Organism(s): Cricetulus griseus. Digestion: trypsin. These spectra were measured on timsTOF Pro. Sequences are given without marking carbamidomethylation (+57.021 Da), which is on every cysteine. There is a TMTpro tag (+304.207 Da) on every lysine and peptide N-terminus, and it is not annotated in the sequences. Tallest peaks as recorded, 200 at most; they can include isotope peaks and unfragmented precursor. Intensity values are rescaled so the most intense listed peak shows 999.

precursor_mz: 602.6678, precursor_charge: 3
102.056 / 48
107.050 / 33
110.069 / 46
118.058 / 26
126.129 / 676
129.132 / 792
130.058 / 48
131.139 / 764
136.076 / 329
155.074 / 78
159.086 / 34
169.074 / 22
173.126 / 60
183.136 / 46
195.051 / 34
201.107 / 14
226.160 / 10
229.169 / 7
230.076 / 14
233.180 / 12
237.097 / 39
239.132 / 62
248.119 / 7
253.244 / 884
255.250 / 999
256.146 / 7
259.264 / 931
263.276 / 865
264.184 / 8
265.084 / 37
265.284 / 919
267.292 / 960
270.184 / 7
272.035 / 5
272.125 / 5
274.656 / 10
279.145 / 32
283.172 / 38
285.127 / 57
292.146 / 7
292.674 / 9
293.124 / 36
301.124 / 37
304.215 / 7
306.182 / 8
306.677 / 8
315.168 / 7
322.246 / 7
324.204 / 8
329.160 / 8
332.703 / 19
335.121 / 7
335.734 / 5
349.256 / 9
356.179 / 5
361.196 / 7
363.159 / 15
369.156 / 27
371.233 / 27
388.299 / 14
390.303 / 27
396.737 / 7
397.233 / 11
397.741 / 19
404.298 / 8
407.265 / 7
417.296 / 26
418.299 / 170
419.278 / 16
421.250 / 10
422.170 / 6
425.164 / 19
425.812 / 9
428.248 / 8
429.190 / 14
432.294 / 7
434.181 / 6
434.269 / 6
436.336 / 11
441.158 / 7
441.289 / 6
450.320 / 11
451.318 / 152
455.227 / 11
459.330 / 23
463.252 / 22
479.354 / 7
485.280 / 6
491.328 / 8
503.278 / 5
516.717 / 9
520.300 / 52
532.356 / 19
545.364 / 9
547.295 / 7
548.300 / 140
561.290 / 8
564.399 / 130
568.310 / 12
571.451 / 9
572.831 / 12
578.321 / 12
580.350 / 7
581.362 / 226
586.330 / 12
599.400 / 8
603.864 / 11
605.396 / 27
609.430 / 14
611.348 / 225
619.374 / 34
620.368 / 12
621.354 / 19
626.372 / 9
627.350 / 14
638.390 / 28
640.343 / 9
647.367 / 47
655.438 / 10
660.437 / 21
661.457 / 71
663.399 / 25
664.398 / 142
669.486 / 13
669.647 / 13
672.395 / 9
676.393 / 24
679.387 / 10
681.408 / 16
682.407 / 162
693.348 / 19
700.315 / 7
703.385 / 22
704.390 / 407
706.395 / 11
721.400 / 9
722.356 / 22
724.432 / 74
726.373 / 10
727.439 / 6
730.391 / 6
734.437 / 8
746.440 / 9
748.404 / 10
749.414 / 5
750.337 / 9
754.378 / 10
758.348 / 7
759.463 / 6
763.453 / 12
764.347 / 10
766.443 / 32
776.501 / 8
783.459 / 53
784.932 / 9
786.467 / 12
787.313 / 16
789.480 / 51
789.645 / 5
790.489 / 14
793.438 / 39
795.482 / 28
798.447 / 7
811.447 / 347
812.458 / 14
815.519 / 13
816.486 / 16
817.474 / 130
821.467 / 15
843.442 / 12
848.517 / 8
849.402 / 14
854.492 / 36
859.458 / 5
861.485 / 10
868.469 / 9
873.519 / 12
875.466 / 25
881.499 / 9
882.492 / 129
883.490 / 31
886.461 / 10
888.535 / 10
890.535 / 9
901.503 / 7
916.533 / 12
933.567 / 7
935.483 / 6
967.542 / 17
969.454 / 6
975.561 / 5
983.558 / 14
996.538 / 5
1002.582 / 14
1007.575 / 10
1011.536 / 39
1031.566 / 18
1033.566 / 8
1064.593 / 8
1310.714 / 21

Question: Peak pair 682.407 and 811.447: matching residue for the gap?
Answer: The two peaks differ by 129.040; this matches glutamate (E), residue mass 129.043.

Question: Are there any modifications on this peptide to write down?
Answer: No.

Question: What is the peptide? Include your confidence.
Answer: LYTEAEALCK (99%)

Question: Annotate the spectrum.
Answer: 451.318: y1; 226.160: y1^2+; 611.348: y2; 306.182: y2^2+; 724.432: y3; 795.482: y4; 418.299: b1; 581.362: b2; 682.407: b3; 811.447: b4; 882.492: b5; 1011.536: b6; 664.398: b3-18; 793.438: b4-18; 390.303: a1; 783.459: a4; 854.492: a5; 102.056: imm. E; 136.076: imm. Y; 126.129: reporter; 129.132: reporter; 131.139: reporter; 883.490: b5 M+1

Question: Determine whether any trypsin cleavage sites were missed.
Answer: No missed sites.

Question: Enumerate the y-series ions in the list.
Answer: y1, y2, y3 and y4.

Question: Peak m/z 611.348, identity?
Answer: m/z 611.348 is y2: the last 2 residues (CK), charge 1+.